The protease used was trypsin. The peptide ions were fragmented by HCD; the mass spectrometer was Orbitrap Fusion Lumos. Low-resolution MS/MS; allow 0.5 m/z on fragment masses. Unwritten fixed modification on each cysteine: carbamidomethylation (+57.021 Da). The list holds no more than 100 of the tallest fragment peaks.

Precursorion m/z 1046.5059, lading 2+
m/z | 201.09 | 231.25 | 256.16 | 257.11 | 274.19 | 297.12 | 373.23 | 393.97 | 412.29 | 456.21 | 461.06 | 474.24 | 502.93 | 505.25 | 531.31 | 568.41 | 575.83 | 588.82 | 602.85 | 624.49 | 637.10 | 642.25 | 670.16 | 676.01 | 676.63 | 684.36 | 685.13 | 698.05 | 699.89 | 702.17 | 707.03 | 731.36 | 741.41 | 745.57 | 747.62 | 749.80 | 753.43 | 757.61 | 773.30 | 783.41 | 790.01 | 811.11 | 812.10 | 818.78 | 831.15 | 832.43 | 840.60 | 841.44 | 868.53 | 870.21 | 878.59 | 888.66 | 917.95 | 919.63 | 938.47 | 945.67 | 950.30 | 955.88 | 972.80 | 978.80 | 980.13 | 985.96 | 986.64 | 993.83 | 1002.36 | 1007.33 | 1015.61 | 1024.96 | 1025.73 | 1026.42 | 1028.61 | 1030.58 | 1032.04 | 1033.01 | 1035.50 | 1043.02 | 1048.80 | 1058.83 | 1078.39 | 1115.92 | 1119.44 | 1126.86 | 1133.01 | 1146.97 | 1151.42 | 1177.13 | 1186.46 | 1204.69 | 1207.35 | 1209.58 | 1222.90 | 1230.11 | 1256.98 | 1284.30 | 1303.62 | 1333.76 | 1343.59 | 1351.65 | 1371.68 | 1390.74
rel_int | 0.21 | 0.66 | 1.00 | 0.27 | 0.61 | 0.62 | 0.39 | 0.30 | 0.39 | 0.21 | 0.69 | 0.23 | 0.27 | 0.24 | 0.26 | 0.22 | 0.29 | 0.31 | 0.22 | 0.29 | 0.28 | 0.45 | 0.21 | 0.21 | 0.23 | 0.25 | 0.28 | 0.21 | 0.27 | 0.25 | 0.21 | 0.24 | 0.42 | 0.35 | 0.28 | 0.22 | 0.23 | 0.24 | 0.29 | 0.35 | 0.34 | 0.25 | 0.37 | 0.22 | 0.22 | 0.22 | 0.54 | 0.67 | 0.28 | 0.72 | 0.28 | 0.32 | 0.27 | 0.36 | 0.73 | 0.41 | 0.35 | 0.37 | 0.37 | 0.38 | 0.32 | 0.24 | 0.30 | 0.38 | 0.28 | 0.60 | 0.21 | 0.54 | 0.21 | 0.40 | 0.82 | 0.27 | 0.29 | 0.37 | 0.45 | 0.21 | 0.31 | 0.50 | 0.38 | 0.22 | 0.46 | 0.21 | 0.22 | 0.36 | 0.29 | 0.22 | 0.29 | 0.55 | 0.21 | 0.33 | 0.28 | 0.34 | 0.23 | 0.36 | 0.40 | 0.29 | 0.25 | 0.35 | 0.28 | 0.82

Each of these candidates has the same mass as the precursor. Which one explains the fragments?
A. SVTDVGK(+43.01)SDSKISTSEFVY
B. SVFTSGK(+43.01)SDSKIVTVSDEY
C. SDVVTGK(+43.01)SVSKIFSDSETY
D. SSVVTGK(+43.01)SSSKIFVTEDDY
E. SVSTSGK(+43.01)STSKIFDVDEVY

D

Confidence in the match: 90%
Peak identities: 256.16 b3-H2O, 274.19 b3, 297.12 y2, 373.23 b4, 412.29 y3, 456.21 b5-H2O, 474.24 b5, 531.31 b6, 642.25 y5, 684.36 b7-H2O, 741.41 y6, 1204.69 b12, 1303.62 y11, 1333.76 b13-H2O, 1390.74 y12